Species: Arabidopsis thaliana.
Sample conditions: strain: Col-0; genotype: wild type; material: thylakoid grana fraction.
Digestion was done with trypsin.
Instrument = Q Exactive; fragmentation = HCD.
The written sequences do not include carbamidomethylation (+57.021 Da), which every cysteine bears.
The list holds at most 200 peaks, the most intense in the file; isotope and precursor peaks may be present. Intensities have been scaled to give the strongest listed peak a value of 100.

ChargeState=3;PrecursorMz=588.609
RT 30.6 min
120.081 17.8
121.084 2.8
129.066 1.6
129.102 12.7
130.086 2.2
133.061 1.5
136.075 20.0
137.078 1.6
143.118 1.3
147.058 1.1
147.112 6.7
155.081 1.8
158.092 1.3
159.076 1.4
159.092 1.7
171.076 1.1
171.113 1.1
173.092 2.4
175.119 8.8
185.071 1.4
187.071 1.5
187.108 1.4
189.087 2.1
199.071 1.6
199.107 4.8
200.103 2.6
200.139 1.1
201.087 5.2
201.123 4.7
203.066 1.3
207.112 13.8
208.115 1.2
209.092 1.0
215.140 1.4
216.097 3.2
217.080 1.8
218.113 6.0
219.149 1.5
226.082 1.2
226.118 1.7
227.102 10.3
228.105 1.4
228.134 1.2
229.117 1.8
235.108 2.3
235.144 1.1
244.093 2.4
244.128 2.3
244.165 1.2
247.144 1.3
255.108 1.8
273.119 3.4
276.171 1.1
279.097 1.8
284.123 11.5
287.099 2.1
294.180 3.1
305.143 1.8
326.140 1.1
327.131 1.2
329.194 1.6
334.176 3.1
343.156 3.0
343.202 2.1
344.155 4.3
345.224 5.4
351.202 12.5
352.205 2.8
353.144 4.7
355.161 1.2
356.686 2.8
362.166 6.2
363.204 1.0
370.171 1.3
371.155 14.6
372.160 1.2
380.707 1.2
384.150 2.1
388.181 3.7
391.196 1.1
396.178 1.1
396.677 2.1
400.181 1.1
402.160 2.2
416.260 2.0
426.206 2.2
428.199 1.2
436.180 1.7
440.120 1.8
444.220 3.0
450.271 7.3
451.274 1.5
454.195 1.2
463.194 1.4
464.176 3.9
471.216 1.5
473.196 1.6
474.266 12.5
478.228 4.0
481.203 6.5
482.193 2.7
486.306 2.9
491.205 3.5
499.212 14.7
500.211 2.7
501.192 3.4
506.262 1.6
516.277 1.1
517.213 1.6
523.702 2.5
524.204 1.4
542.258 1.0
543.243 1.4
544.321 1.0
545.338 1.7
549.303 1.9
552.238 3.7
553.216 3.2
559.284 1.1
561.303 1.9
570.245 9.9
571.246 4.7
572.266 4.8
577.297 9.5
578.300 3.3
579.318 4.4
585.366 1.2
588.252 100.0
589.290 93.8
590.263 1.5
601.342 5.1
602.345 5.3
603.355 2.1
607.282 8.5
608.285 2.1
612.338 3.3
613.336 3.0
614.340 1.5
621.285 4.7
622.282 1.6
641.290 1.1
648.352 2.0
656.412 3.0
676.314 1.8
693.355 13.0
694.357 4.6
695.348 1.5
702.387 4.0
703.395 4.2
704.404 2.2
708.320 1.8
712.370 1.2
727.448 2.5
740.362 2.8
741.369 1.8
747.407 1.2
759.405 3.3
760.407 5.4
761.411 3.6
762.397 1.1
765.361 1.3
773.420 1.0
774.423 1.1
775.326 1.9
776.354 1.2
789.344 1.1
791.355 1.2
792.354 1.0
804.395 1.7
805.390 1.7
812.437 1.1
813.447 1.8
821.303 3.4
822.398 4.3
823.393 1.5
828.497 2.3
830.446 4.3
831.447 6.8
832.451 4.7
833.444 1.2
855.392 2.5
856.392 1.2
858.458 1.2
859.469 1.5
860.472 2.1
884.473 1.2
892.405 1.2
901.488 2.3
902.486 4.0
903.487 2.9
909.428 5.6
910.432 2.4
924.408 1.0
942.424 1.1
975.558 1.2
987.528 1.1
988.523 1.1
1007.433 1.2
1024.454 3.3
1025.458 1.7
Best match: SFKDVYDSENEVGFK - secure
Chemical formula: C79H114N18O28
Calculated mass: 1762.8050 Da
Matched intensity: 25%
Bond coverage: 13 of 14
Protein's organism: Arabidopsis thaliana
Residues whose order the peaks leave open: S1-F2
Matched peaks: 120.081 -> imm F; 121.084 -> imm F 13C; 129.102 -> y1-H2O+; 130.086 -> y1-NH3+; 136.075 -> imm Y; 137.078 -> imm Y 13C; 147.112 -> y1+; 207.112 -> a2+; 208.115 -> a2+ 13C; 235.108 -> b2+; 276.171 -> y2-H2O+; 294.180 -> y2+; 334.176 -> y3-NH3+; 351.202 -> y3+; 352.205 -> y3+ 13C; 362.166 -> b6-NH3++; 363.204 -> b3+; 391.196 -> int(FKD); 400.181 -> int(NEVG); 428.199 -> b7++; 450.271 -> y4+; 451.274 -> y4+ 13C; 478.228 -> b4+; 506.262 -> int(KDVY); 549.303 -> a5+; 559.284 -> b5-H2O+; 561.303 -> y5-H2O+; 577.297 -> b5+; 578.300 -> b5+ 13C; 579.318 -> y5+; 693.355 -> y6+; 694.357 -> y6+ 13C; 712.370 -> a6+; 740.362 -> b6+; 741.369 -> b6+ 13C; 765.361 -> y13++; 804.395 -> y7-H2O+; 822.398 -> y7+; 855.392 -> b7+; 856.392 -> b7+ 13C; 892.405 -> y8-NH3+; 909.428 -> y8+; 910.432 -> y8+ 13C; 924.408 -> b8-H2O+; 942.424 -> b8+; 1007.433 -> y9-NH3+; 1024.454 -> y9+; 1025.458 -> y9+ 13C